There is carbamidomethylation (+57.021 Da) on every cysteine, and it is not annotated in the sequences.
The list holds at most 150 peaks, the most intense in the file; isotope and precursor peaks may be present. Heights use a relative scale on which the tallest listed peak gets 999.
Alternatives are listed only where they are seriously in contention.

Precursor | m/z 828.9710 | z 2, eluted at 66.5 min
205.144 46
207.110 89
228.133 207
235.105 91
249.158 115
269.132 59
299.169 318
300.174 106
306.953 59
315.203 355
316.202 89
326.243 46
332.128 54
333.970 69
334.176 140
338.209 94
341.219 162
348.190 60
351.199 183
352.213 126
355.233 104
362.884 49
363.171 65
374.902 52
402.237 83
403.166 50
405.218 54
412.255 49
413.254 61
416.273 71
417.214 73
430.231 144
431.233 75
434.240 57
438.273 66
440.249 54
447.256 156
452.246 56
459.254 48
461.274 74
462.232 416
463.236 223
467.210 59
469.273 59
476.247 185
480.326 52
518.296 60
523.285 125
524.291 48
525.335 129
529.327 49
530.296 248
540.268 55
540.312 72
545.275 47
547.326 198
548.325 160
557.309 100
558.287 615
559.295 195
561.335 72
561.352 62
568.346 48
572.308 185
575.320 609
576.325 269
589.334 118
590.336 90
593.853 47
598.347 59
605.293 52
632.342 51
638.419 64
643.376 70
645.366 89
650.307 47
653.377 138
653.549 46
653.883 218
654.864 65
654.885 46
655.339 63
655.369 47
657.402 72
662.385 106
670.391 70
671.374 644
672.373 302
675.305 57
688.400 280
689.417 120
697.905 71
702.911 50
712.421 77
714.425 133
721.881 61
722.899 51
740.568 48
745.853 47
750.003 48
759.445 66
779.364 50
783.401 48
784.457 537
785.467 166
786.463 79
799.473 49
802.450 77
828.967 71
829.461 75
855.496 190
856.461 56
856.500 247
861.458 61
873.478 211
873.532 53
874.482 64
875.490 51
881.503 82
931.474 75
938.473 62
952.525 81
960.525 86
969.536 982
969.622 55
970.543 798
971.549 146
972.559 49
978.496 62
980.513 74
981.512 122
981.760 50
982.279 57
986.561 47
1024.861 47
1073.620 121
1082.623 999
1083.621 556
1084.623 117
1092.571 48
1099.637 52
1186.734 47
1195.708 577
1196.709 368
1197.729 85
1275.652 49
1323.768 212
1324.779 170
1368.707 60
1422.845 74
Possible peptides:
1. YAVQLINALIQDPAK (confidence 0.99)
Modified residues: none | Chemical formula: C76H125N19O22 | Theoretical neutral mass: 1655.9247 Da | Precursor mass error: +1.7 ppm | Matched intensity: 65% | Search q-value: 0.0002 | From protein: Ankyrin repeat and KH domain-containing protein 1 (ANKHD1, Q8IWZ3) | Position in protein: 1754-1768
Assigned peaks: a(2) 207.110; int(VQ) 228.133; b(2) 235.105; int(AVQ) 299.169; int(AVQ) 13C 300.174; y(3) 315.203; b(3) 334.176; int(VQL) 341.219; int(QLI) 355.233; int(AVQL) 412.255; y(4) 430.231; y(4) 13C 431.233; a(4) 434.240; b(4) 462.232; b(4) 13C 463.236; y(5)-H2O 540.268; a(5) 547.326; b(5)-H2O 557.309; y(5) 558.287; y(5) 13C 559.295; b(5) 575.320; b(5) 13C 576.325; y(11) 2+ 598.347; y(12)-H2O 2+ 653.377; y(12)-NH3 2+ 653.883; y(12) 2+ 662.385; b(6)-H2O 670.391; y(6) 671.374; y(6) 13C 672.373; b(6) 688.400; y(13)-H2O 2+ 702.911; y(7) 784.457; y(7) 13C 785.467; b(7) 802.450; prec 2+ 828.967; prec 2+ 13C 829.461; y(8) 855.496; b(8)-NH3 856.461; b(8) 873.478; b(8) 13C 874.482; b(8) 13C2 875.490; y(9)-NH3 952.525; y(9) 969.536; y(9) 13C 970.543; y(9) 13C2 971.549; y(9) 13C3 972.559; b(9) 986.561; y(10) 1082.623; y(10) 13C 1083.621; y(10) 13C2 1084.623; b(10) 1099.637; y(11) 1195.708; y(11) 13C 1196.709; y(12) 1323.768; y(12) 13C 1324.779; y(13) 1422.845

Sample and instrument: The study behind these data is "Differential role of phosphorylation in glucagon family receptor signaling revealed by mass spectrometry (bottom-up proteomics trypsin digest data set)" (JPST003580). The sample originates from Homo sapiens. Sample conditions: strain: FreeStyle 293-F; material: cells; treatment: biotinylated GCGR antagonist; dose: 1 µM; time: 10 min. Proteolytic enzyme: trypsin.